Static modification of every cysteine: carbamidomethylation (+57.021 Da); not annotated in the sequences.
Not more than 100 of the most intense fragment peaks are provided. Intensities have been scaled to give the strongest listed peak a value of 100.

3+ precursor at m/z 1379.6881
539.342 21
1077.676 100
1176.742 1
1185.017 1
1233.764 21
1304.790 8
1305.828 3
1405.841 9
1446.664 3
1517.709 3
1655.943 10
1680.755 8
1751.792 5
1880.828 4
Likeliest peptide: EVFIYNVADHEEAYAETDSQGISYTAGVPPVAAALLVAR 0.90
PTMs: none
Error: +1.1 ppm
Protein: Saccharopine dehydrogenase (PP_2928, Q88IS1)
Taxon: Pseudomonas putida
Peaks accounted for: 1077.676 is y11; 539.342 is y11++; 1176.742 is y12; 1233.764 is y13; 1304.790 is y14; 1405.841 is y15; 1655.943 is y17; 1446.664 is b12; 1517.709 is b13; 1680.755 is b14; 1751.792 is b15; 1880.828 is b16; 1185.017 is b21++

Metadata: This sample is of Pseudomonas putida KT2440 origin. The sample: strain: PaW85 (KT2440 isogenic); material: whole cells; genotype: rluA deletion; medium: M9 glucose + casamino acids; time: mid-log phase. Protease used: trypsin. Instrument | LTQ Orbitrap XL.